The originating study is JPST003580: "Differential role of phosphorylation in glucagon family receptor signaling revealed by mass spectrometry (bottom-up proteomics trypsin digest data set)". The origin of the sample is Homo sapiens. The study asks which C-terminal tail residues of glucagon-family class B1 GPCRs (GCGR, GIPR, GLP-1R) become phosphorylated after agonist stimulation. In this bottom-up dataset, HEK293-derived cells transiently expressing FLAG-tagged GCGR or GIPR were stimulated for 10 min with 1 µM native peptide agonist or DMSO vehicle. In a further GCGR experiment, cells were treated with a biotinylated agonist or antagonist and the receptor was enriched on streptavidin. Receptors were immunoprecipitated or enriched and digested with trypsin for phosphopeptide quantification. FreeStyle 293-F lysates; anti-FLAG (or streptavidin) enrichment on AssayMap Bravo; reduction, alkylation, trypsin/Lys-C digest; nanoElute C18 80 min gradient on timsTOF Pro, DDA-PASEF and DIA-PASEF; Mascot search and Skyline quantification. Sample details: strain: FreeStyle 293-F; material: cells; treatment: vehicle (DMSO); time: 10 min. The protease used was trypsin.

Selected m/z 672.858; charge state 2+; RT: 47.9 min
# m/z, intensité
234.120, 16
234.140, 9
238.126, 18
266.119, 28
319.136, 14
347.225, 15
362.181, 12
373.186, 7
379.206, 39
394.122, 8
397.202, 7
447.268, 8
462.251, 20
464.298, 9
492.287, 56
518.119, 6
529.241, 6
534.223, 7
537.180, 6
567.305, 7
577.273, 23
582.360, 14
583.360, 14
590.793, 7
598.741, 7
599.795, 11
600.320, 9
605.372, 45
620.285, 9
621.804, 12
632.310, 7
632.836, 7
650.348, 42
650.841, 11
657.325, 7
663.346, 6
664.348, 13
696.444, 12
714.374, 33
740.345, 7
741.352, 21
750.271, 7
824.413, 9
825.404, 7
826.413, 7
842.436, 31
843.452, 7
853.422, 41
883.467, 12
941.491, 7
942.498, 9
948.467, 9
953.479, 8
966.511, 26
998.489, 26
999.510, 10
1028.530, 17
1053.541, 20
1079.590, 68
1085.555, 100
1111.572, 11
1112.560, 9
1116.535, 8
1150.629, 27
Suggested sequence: (+57.02)-HALIIYDDLSK
Estimated probability: 80%
Not ruled out: H(+57.02)ALIIYDDLSK, probability 10%
These differ only in where the modification sits.
Source protein: ATP synthase F(1) complex subunit alpha, mitochondrial (ATP5F1A, P25705) | Protein positions: 306-316 | Precursor neutral mass: 1343.701 Da
Ion assignments, assuming the first:
m/z 234.140: y2+
m/z 238.126: a2+
m/z 266.119: b2+
m/z 347.225: y3+
m/z 379.206: b3+
m/z 394.122: int. YDD
m/z 462.251: y4+
m/z 464.298: a4+
m/z 492.287: b4+
m/z 567.305: y10-NH3++
m/z 577.273: y5+
m/z 590.793: b10-H2O++
m/z 599.795: b10++
m/z 605.372: b5+
m/z 664.348: precursor-NH3++
m/z 740.345: y6+
m/z 853.422: y7+
m/z 883.467: b7+
m/z 966.511: y8+
m/z 998.489: b8+
m/z 1079.590: y9+
m/z 1111.572: b9+
m/z 1150.629: y10+